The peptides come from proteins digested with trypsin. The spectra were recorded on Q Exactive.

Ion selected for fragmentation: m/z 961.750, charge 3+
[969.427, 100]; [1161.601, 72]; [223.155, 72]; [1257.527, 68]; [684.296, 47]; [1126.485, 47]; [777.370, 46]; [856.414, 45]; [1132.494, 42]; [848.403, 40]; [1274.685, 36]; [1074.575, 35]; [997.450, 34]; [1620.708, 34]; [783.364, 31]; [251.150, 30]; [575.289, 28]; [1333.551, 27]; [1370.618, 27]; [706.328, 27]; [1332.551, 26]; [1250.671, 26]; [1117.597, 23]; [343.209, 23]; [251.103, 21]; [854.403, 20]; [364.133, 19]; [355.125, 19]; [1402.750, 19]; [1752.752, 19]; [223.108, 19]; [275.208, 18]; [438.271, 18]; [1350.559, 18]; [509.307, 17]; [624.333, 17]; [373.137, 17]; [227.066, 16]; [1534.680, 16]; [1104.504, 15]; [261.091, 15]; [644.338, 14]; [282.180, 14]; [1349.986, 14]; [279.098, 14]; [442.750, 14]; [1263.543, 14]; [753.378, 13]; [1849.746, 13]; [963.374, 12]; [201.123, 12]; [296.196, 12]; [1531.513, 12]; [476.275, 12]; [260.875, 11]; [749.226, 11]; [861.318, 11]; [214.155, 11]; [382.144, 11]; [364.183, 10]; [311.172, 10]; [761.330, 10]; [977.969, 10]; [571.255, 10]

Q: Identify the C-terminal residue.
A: It is lysine (K).

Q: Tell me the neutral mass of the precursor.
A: 2882.228 Da, obtained as 3 × (m/z − 1.00728).

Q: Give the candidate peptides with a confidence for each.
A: {"HIMGMNVADYMSYLMEEDEDAYKK": "99%"}

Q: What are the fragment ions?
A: 223.11 [int SY-CO], 223.16 [a2], 251.10 [int SY], 251.15 [b2], 261.09 [int ME], 275.21 [y2], 279.10 [int DY], 364.13 [int YMS-H2O], 364.18 [b3-H2O], 382.14 [int YMS], 438.27 [y3], 509.31 [y4], 624.33 [y5], 684.30 [b6], 753.38 [y6], 783.36 [b7], 854.40 [b8], 969.43 [b9], 997.45 [y8], 1104.50 [a10], 1126.49 [y9], 1132.49 [b10], 1257.53 [y10], 1263.54 [b11], 1332.55 [b12-H2O], 1333.55 [b12-NH3], 1350.56 [b12], 1370.62 [y11], 1620.71 [y13]

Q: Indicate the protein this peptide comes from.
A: Large ribosomal subunit protein uL18 (rpl5a, A0A8P4GJP3), residues 198 to 221.

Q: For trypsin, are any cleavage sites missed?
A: Total missed: 1 (after K23).